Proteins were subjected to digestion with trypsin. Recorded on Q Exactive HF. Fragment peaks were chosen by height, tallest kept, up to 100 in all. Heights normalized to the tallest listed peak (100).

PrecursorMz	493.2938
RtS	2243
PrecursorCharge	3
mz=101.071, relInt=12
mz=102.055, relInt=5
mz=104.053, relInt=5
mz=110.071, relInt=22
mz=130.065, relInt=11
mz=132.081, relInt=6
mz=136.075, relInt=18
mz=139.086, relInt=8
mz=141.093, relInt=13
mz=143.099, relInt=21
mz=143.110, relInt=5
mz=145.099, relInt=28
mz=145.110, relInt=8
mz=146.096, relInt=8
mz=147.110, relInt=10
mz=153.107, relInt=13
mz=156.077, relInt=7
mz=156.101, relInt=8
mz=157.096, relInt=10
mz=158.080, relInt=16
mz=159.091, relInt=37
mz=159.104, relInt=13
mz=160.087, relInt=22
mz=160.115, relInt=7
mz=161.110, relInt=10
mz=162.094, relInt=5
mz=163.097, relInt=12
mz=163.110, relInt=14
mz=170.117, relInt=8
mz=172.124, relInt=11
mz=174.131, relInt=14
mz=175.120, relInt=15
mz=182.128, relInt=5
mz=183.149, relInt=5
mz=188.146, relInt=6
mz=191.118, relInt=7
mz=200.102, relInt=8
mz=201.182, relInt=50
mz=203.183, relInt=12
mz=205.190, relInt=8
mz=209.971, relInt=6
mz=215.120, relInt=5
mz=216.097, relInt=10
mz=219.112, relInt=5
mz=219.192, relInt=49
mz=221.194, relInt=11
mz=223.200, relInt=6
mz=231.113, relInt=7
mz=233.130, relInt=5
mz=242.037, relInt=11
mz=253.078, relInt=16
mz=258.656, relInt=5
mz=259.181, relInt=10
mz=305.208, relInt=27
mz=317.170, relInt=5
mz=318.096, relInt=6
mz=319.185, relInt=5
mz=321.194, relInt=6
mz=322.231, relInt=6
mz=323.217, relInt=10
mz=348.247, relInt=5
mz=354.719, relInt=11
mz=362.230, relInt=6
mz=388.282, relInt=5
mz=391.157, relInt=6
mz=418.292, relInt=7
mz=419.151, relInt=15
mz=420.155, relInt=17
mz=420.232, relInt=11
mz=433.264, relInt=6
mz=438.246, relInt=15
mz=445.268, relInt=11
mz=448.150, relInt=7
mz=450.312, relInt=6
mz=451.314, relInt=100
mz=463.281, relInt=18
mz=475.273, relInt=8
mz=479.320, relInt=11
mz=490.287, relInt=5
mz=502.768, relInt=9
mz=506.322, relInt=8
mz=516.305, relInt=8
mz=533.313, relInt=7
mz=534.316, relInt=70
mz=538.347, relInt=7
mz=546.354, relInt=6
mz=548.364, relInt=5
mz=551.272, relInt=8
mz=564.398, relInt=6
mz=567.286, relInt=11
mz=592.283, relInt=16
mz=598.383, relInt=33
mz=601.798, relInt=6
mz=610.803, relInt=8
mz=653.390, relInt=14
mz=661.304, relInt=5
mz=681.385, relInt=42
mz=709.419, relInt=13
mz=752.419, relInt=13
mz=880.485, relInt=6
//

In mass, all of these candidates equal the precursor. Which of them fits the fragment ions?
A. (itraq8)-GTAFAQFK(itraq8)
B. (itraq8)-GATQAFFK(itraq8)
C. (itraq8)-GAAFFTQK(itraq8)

(itraq8)-GTAFAQFK(itraq8), labeled A. Matching b and y ions: 8 for A, 6 for B and 3 for C.

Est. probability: 99%
Fragment assignments: 101.071 is imm(Q), 305.208 is whole tag, 362.230 is b1, 445.268 is b2-H2O, 451.314 is y1, 463.281 is b2, 506.322 is a3, 516.305 is b3-H2O, 534.316 is b3, 598.383 is y2, 653.390 is a4, 681.385 is b4, 709.419 is y3-NH3, 752.419 is b5, 880.485 is b6